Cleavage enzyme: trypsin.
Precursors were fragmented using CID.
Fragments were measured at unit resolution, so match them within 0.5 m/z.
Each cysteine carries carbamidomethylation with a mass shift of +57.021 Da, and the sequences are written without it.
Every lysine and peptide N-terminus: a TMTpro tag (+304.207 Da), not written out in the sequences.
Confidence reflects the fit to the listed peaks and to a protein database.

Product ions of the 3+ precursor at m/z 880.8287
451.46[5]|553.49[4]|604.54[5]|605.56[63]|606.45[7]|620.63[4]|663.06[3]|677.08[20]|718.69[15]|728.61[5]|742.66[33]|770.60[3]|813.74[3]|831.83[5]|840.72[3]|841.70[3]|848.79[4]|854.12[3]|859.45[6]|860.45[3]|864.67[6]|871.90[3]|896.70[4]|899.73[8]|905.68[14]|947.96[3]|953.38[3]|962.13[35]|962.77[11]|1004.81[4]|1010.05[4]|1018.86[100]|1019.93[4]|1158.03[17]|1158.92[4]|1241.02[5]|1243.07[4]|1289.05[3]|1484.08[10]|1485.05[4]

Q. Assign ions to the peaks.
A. 451.46 y1; 605.56 y3; 718.69 y4; 831.83 y5; 1158.03 y8; 1289.05 y9; 871.90 y13²⁺; 1004.81 y15²⁺; 770.60 b4; 899.73 b5; 620.63 b8²⁺; 677.08 b9²⁺; 1484.08 b10; 742.66 b10²⁺; 841.70 b12²⁺; 905.68 b13²⁺; 962.13 b14²⁺; 1018.86 b15²⁺; 813.74 y5-H2O; 896.70 b13-H2O²⁺; 953.38 b14-H2O²⁺; 606.45 y3 iso1; 1158.92 y8 iso1; 1485.05 b10 iso1

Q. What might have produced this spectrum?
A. SQIHEPENLMPTQIIPGK, high

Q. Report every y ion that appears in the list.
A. y1, y3, y4, y5, y8, y9, y13 and y15.

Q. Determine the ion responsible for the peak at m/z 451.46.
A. At m/z 451.46: y1, corresponding to the last residue (K), charge 1+.

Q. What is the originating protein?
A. Lysine-specific demethylase 3A (KDM3A, Q9Y4C1), residues 712 to 729.

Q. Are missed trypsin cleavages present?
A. Zero missed sites.